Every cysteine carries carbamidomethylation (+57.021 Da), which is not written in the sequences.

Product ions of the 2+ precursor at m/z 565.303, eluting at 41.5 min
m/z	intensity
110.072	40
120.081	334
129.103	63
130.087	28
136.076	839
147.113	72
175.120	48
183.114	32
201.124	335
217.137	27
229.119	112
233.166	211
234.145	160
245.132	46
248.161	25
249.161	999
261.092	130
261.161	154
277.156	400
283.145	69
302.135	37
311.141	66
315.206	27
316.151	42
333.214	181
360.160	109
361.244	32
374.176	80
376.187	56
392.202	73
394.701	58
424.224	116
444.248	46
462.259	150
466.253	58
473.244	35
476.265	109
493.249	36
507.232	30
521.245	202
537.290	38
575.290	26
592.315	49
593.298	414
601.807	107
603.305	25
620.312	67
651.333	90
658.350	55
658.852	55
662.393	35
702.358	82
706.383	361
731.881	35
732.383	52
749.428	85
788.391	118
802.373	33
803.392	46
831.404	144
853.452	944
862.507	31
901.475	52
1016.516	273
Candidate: IYFIMEVSK
Conf.: firm
Close rivals: nothing close
Mods: none
Calculated mass: 1128.5889 Da
Share of listed intensity explained: 80%
Bonds covered: 8 of 8
From protein: N-acetyllactosaminide beta-1,3-N-acetylglucosaminyltransferase 2 (B3GNT2, Q9NY97)
Residues: 21-29
Observed mass: 1128.591 Da
Residues whose order the peaks leave open: none
Peaks accounted for:
* 147.11 = y1
* 234.15 = y2
* 333.21 = y3
* 462.26 = y4
* 593.30 = y5
* 706.38 = y6
* 853.45 = y7
* 1016.52 = y8
* 277.16 = b2
* 424.22 = b3
* 129.10 = y1-H2O
* 130.09 = y1-NH3
* 315.21 = y3-H2O
* 444.25 = y4-H2O
* 575.29 = y5-H2O
* 249.16 = a2
* 201.12 = int(EV-CO)
* 217.14 = int(IM-CO)
* 229.12 = int(EV)
* 233.17 = int(FI-CO)
* 245.13 = int(IM)
* 261.09 = int(ME)
* 261.16 = int(FI)
* 283.15 = int(YF-CO)
* 311.14 = int(YF)
* 316.15 = int(EVS)
* 360.16 = int(MEV)
* 374.18 = int(IME)
* 392.20 = int(FIM)
* 473.24 = int(IMEV)
* 521.25 = int(FIME)
* 120.08 = immonium F
* 136.08 = immonium Y

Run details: organism=Homo sapiens. Fragmented using HCD.